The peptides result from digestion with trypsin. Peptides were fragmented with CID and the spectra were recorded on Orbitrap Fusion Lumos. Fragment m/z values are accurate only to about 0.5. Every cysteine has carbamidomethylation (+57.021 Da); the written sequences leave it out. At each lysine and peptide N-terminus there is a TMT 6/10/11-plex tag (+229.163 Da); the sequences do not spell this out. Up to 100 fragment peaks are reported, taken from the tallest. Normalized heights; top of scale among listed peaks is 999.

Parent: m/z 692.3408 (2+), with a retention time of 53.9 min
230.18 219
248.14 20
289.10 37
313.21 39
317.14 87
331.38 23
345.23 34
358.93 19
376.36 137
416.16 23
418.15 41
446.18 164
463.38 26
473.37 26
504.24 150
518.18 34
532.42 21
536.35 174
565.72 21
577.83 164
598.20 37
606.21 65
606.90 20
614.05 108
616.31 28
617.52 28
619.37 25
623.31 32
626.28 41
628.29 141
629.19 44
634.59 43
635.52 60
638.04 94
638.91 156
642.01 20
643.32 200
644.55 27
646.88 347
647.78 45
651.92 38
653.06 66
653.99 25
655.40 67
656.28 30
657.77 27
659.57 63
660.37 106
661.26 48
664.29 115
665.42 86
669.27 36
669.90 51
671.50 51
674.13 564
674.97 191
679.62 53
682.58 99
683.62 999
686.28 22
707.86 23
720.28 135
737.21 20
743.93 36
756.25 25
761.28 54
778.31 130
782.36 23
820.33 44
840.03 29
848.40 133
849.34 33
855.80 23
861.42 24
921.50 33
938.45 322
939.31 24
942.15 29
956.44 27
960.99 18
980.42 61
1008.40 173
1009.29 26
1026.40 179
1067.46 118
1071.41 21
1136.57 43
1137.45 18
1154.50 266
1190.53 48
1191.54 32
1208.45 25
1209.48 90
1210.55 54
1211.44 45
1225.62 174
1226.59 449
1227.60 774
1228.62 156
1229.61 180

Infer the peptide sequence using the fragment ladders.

Precursor at m/z 692.3408 and 2+, hence neutral mass 1382.667 Da.

y series, C-terminal end first, starting from the mass of water plus a proton (19.018):
y1 376.36: +357.34 = K(+229.16)
y2 536.35: +159.99 = C(+57.02)
y3 664.29: +127.94 = Q
y4 778.31: +114.02 = N
y5 938.45: +160.14 = C(+57.02)
y6 1067.46: +129.01 = E
The last y ion falls 316.21 short of MH+, which corresponds to S with the terminal +229.16

b series read N-terminus first; origin at a proton (1.007):
b1 317.14: +316.13 = S with the terminal +229.16
b2 446.18: +129.04 = E
b3 606.21: +160.03 = C(+57.02)
b4 720.28: +114.07 = N
b5 848.40: +128.12 = Q
b6 1008.40: +160.00 = C(+57.02)
From the final b ion to the full peptide (MH+, water subtracted): 357.26 = K(+229.16)

It matches SECNQCK, which is 1382.669 Da by calculation.

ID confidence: 0.99
Explained peaks: b1 317.14, y1 376.36, b2 446.18, y2 536.35, b3 606.21, y3 664.29, prec-18^2 683.62, b4 720.28, y4 778.31, b5 848.40, b5 M+1 849.34, y5-17 921.50, y5 938.45, y5 M+1 939.31, a6 980.42, b6 1008.40, b6 M+1 1009.29, y6 1067.46